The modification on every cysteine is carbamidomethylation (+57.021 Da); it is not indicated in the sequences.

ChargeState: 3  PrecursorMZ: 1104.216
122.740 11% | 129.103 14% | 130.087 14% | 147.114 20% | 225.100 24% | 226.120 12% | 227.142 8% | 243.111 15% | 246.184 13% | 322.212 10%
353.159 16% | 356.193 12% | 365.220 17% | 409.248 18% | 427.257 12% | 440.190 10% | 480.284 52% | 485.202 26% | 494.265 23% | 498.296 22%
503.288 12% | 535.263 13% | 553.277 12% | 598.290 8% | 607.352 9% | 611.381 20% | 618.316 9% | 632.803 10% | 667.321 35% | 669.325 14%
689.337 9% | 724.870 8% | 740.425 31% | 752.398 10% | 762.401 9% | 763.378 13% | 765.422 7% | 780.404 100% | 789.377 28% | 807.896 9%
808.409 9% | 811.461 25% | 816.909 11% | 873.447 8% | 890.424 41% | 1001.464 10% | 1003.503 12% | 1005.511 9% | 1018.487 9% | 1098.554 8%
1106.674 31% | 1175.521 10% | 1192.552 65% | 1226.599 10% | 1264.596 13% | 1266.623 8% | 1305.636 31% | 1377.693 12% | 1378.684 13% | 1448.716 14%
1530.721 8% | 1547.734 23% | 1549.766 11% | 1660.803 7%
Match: SHQSLNLPQGSDIATTLNQLSSQTGNDQEVK (high)
Modified residues: none; Formula: C136H224N42O54; Theoretical neutral mass: 3309.6073 Da; Explained intensity: 69%; Cleavages seen: 22 of 30; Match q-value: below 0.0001; Measured neutral mass: 3309.626 Da; Residues the ladder does not order: S1-H2, P8-Q9, G10-D12, N18-Q19, G25-N26, Q28-E29
Ion assignments:
122.740 11% <?> | 129.103 14% <y1-H2O> | 130.087 14% <y1-NH3> | 147.114 20% <y1> | 225.100 24% <b2> | 226.120 12% <int PQ> | 227.142 8% <?> | 243.111 15% <int NQ> | 246.184 13% <y2> | 322.212 10% <?>
353.159 16% <b3> | 356.193 12% <int LNQ> | 365.220 17% <?> | 409.248 18% <?> | 427.257 12% <?> | 440.190 10% <b4> | 480.284 52% <?> | 485.202 26% <int PQGSD> | 494.265 23% <b9-H2O++> | 498.296 22% <?>
503.288 12% <y4> | 535.263 13% <b5-H2O> | 553.277 12% <b5> | 598.290 8% <int PQGSDI> | 607.352 9% <?> | 611.381 20% <?> | 618.316 9% <y5> | 632.803 10% <b12++> | 667.321 35% <b6> | 669.325 14% <?>
689.337 9% <b13++> | 724.870 8% <b14++> | 740.425 31% <?> | 752.398 10% <?> | 762.401 9% <b7-H2O> | 763.378 13% <b7-NH3> | 765.422 7% <?> | 780.404 100% <b7> | 789.377 28% <y7> | 807.896 9% <?>
808.409 9% <?> | 811.461 25% <?> | 816.909 11% <b16-H2O++> | 873.447 8% <b17-H2O++> | 890.424 41% <y8> | 1001.464 10% <y9-NH3> | 1003.503 12% <b19++> | 1005.511 9% <b9> | 1018.487 9% <y9> | 1098.554 8% <parent-NH3+++>
1106.674 31% <?> | 1175.521 10% <y11-NH3> | 1192.552 65% <y11> | 1226.599 10% <?> | 1264.596 13% <b12> | 1266.623 8% <?> | 1305.636 31% <y12> | 1377.693 12% <b13> | 1378.684 13% <?> | 1448.716 14% <b14>
1530.721 8% <y14-NH3> | 1547.734 23% <y14> | 1549.766 11% <b15> | 1660.803 7% <y15>

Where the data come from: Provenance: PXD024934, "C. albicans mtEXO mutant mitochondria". The sample derives from Candida albicans. Sample details: material: isolated mitochondria; extract: FASP trypsin digest. The sample was digested using trypsin. MS instrument: LTQ Orbitrap Elite | fragmentation: HCD.